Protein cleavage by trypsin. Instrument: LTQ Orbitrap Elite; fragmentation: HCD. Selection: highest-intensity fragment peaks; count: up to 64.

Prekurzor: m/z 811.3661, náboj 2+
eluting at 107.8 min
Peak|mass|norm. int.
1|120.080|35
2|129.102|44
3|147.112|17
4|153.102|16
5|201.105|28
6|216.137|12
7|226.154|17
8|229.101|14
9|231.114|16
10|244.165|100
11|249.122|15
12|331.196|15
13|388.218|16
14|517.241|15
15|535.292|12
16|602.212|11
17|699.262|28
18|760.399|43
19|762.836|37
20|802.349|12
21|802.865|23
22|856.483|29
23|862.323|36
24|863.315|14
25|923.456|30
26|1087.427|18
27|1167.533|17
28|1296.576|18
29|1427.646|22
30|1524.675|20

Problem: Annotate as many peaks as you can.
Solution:
- 120.080: immonium F
- 129.102: y1-H2O
- 147.112: y1
- 201.105: internal-PM-CO
- 226.154: y2-H2O
- 229.101: internal-PM
- 244.165: y2
- 331.196: y3
- 388.218: y4
- 517.241: internal-PQFGS
- 535.292: y5
- 602.212: internal-PMEED
- 699.262: b6
- 760.399: y7
- 762.836: y13(2+)
- 802.349: precursor-H2O(2+)
- 802.865: precursor-NH3(2+)
- 862.323: b7
- 923.456: y8
- 1087.427: b9
- 1167.533: y10
- 1296.576: y11
- 1524.675: y13

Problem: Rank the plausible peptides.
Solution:
1. PPMEEDYPQFGSPK, 99%

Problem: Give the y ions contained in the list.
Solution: y1, y2, y3, y4, y5, y7, y8, y10, y11 and y13.

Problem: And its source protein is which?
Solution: Alpha-2-antiplasmin (SERPINF2, P08697), residues 478 to 491.

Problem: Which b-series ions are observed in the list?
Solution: b6, b7 and b9.